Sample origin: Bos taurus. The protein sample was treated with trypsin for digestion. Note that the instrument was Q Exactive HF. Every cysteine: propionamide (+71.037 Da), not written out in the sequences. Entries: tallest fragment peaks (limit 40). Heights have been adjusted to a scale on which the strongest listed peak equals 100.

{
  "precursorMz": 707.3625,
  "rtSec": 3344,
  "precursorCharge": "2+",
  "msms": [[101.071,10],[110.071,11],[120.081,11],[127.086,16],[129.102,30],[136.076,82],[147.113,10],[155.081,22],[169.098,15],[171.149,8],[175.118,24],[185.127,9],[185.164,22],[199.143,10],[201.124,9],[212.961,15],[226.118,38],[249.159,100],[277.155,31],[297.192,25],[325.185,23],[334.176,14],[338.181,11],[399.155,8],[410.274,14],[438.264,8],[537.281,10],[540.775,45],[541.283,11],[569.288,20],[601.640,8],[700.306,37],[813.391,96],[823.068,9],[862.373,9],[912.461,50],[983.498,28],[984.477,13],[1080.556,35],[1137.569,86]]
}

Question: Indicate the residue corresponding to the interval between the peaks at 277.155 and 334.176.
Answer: Difference 57.021, in line with glycine (G) (residue mass 57.021).

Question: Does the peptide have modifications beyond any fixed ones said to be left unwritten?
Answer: Yes, the peptide bears dioxidation on M8.

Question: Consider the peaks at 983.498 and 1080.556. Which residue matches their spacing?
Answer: A difference of 97.058 is observed; it matches proline (P), residue mass 97.053.

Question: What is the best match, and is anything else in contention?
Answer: YLGPAVLM[Dioxidation]QAYR (90%)

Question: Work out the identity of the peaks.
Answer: 175.118 [y1 +R], 338.181 [y2 +Y], 537.281 [y4 +QA], 700.306 [y5 +M[Dioxidation]], 813.391 [y6 +L], 912.461 [y7 +V], 983.498 [y8 +A], 1080.556 [y9 +P], 540.775 [y9^2], 1137.569 [y10 +G], 569.288 [y10^2], 277.155 [b2 +YL], 334.176 [b3 +G], 249.159 [a2], 127.086 [int GP-CO], 155.081 [int GP], 169.098 [int PA], 226.118 [int GPA], 325.185 [int GPAV], 101.071 [Q immonium], 136.076 [Y immonium]

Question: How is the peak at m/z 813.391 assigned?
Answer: m/z 813.391 is y6: the last 6 residues (LMQAYR), charge 1+.

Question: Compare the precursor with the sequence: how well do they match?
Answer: The calculated m/z equals 707.3634; accordingly, the error equals -1.3 ppm.

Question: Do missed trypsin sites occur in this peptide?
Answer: No missed cleavages.

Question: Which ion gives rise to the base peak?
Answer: The peak at m/z 249.159 is assigned to a2, which represents the first 2 residues (YL), charge 1+, minus CO.